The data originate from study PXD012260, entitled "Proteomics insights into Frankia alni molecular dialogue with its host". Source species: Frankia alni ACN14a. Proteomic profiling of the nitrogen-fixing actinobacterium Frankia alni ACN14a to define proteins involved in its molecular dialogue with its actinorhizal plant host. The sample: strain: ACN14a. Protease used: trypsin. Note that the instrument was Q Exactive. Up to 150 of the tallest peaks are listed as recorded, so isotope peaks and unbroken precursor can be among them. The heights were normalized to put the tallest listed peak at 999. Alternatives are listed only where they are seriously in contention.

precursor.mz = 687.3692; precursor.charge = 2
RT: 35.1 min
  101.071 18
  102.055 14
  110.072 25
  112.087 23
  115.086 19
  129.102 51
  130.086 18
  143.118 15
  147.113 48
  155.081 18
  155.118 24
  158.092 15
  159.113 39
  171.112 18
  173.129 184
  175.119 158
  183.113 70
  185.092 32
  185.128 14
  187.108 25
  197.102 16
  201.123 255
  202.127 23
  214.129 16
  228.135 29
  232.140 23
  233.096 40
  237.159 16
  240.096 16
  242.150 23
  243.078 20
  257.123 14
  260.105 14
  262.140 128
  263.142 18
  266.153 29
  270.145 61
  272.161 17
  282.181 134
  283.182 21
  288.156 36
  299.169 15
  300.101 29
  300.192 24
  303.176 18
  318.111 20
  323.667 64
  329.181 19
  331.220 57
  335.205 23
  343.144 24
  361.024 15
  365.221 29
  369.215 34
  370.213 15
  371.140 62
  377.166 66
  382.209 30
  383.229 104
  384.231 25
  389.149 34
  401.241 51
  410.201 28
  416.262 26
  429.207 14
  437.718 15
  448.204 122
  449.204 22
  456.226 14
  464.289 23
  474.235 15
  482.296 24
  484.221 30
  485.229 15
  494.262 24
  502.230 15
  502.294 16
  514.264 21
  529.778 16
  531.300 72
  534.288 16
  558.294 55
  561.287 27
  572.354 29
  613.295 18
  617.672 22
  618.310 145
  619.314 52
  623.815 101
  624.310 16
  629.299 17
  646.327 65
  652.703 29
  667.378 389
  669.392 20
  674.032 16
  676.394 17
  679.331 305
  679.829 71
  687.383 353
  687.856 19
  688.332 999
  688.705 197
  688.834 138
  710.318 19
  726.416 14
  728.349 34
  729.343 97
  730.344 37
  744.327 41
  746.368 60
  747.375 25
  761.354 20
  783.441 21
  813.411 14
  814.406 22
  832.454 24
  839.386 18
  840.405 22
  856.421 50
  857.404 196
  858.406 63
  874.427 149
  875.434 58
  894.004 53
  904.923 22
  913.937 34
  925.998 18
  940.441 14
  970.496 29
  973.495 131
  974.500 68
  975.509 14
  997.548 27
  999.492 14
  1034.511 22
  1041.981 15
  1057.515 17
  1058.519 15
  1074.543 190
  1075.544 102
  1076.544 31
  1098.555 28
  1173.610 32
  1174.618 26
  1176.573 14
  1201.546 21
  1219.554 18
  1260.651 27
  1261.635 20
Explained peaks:
147.113,y(1)
262.140,y(2)
377.166,y(3)
448.204,y(4)
561.287,y(5)
618.310,y(6)
746.368,y(7)
874.427,y(8)
437.718,y(8) 2+
973.495,y(9)
1074.543,y(10)
1173.610,y(11)
1260.651,y(12)
201.123,b(2)
300.192,b(3)
401.241,b(4)
129.102,y(1)-H2O
130.086,y(1)-NH3
729.343,y(7)-NH3
856.421,y(8)-H2O
857.404,y(8)-NH3
429.207,y(8)-NH3 2+
1057.515,y(10)-NH3
183.113,b(2)-H2O
282.181,b(3)-H2O
383.229,b(4)-H2O
482.296,b(5)-H2O
173.129,a(2)
143.118,internal GI-CO
159.113,internal SV-CO
171.112,internal GI
185.128,internal IA
187.108,internal SV
228.135,internal VQ
242.150,internal GIA
257.123,internal QQ
270.145,internal SVT-H2O
288.156,internal SVT
299.169,internal QGI
329.181,internal TVQ
101.071,imm Q
202.127,b(2) M+1
263.142,y(2) M+1
283.182,b(3)-H2O M+1
384.231,b(4)-H2O M+1
449.204,y(4) M+1
619.314,y(6) M+1
730.344,y(7)-NH3 M+1
747.375,y(7) M+1
858.406,y(8)-NH3 M+1
875.434,y(8) M+1
974.500,y(9) M+1
975.509,y(9) M+2
1058.519,y(10)-NH3 M+1
1075.544,y(10) M+1
1076.544,y(10) M+2
1174.618,y(11) M+1
Best candidate: LSVTVQQGIADDK
Certainty: 0.99
Formula: C58H100N16O22 | Calculated mass: 1372.7198 Da | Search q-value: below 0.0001 | Source protein: Nucleotide-binding protein FRAAL1054 (FRAAL1054, Q0RRU6) | Protein positions: 93-105 | Taxon: Frankia alni | Observed mass: 1372.724 Da | Order not shown by the fragments: none